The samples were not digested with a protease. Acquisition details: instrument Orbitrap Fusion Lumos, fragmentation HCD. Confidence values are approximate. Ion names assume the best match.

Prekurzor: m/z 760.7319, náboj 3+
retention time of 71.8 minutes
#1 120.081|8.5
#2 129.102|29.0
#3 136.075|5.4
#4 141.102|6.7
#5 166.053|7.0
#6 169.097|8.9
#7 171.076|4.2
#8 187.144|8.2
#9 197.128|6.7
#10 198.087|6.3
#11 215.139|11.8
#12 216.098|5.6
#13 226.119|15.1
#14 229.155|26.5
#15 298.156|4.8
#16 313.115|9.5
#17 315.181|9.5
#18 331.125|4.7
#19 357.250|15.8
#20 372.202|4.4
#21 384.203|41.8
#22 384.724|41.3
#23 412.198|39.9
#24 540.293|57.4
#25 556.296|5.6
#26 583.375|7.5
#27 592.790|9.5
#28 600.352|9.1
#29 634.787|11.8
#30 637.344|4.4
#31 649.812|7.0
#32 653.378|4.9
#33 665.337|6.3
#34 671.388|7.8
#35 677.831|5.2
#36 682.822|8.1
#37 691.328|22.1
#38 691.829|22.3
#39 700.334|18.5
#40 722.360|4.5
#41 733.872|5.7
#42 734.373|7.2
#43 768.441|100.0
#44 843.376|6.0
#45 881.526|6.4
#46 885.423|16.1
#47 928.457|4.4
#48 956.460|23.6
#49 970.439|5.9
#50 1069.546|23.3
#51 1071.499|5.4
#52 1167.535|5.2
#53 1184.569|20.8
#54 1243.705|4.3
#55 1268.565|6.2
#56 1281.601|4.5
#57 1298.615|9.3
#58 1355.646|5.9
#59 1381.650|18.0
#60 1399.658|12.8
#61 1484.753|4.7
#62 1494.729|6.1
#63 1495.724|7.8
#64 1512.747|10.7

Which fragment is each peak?
y2 (229.155) | y3 (357.250) | y5 (600.352) | y6 (671.388) | y7 (768.441) | y7++ (384.724) | y8 (881.526) | b2 (215.139) | b6 (665.337) | b7 (722.360) | b8 (885.423) | b9 (956.460) | b10 (1069.546) | b11 (1184.569) | b11++ (592.790) | b12 (1298.615) | b12++ (649.812) | b13 (1399.658) | b13++ (700.334) | b14 (1512.747) | y10-NH3++ (540.293) | b2-H2O (197.128) | b11-NH3 (1167.535) | b13-H2O (1381.650) | b13-H2O++ (691.328) | b14-H2O (1494.729) | b14-NH3 (1495.724) | a2 (187.144) | a6 (637.344) | a14 (1484.753) | int PA-CO (141.102) | int PA (169.097) | int NT-H2O (198.087) | int NT (216.098) | int PAG (226.119) | int DNT-H2O (313.115) | int WK (315.181) | int DNT (331.125) | int GWK (372.202) | int PAGW (412.198) | imm Y (136.075) | b13-H2O++ iso1 (691.829)

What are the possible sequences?
ITAQNHGYALDNTLPAGWKPL (99%)

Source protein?
Carbamoyl-phosphate synthase [ammonia], mitochondrial (CPS1, P31327), residues 332 to 352.

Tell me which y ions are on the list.
y2, y3, y5, y6, y7 and y8.

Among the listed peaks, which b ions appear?
b2, b6, b7, b8, b9, b10, b11, b12, b13 and b14.